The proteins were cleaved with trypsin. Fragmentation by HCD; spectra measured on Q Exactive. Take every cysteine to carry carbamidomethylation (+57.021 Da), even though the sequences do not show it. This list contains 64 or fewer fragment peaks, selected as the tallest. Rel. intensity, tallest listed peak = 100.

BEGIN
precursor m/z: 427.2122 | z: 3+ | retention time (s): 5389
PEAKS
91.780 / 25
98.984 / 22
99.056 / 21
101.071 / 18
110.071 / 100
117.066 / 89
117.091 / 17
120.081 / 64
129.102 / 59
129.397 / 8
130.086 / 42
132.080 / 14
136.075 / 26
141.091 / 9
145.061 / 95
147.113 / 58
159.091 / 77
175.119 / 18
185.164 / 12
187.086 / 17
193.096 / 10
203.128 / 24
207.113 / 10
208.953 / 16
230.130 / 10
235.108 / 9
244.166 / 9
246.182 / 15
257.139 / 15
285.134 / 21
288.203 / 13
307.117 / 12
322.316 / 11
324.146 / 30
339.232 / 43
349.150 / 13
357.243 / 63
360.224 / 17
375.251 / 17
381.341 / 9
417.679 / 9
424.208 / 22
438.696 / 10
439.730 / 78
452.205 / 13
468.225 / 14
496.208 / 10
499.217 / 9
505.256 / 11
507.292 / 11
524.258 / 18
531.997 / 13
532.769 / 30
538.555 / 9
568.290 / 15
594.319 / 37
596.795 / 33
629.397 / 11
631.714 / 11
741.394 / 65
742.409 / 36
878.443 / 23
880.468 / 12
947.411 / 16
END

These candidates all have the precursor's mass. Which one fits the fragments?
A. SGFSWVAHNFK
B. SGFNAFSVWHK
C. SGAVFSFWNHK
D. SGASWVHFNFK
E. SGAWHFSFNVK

E, sequence SGAWHFSFNVK.

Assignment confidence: firm, 99%
What each peak is: 147.113 y(1) | 246.182 y(2) | 360.224 y(3) | 507.292 y(4) | 594.319 y(5) | 741.394 y(6) | 878.443 y(7) | 439.730 y(7)++ | 532.769 y(8)++ | 568.290 y(9)++ | 596.795 y(10)++ | 145.061 b(2) | 129.102 y(1)-H2O | 130.086 y(1)-NH3 | 524.258 y(8)-NH3++ | 117.066 a(2) | 207.113 internal FS-CO | 235.108 internal FS | 257.139 internal HF-CO | 285.134 internal HF | 324.146 internal WH | 349.150 internal SFN | 452.205 internal GAWH | 110.071 H immonium | 120.081 F immonium | 159.091 W immonium